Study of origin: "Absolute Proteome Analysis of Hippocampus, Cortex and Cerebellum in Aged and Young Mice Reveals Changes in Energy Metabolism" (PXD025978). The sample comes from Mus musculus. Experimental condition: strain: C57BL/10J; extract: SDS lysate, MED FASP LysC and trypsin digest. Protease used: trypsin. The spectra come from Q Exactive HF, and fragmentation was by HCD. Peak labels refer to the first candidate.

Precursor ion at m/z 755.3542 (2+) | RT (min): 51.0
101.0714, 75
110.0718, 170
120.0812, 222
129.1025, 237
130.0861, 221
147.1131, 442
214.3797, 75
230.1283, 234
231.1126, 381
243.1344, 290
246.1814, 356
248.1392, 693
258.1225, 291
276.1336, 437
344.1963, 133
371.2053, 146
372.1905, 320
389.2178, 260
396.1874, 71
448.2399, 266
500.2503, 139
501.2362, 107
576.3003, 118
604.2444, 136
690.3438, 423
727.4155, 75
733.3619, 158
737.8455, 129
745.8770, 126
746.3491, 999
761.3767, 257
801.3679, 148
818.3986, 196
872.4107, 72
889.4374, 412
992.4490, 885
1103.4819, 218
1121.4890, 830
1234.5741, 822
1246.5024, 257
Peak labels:
m/z 101.0714: a1
m/z 120.0812: Imm-F
m/z 129.1025: y1-H2O
m/z 130.0861: y1-NH3
m/z 147.1131: y1
m/z 243.1344: internal LE
m/z 246.1814: y2
m/z 248.1392: a2
m/z 258.1225: b2-H2O
m/z 276.1336: b2
m/z 371.2053: b3-H2O
m/z 372.1905: b3-NH3
m/z 389.2178: b3
m/z 448.2399: y4
m/z 500.2503: b4-H2O
m/z 501.2362: b4-NH3
m/z 576.3003: y5
m/z 604.2444: b5-NH3
m/z 690.3438: y6
m/z 746.3491: prec-H2O++
m/z 801.3679: y7-NH3
m/z 818.3986: y7
m/z 872.4107: y8-NH3
m/z 889.4374: y8
m/z 992.4490: y9
m/z 1103.4819: y10-H2O
m/z 1121.4890: y10
m/z 1234.5741: y11
First choice: QFLECAQNQSDVK
Estimated confidence: confident
Precursor error: +0.6 ppm
Share of listed intensity explained: 83%
Cleavages seen: 10 of 12
Observed mass: 1508.694 Da
Order taken from the database: Q1-F2, S10-D11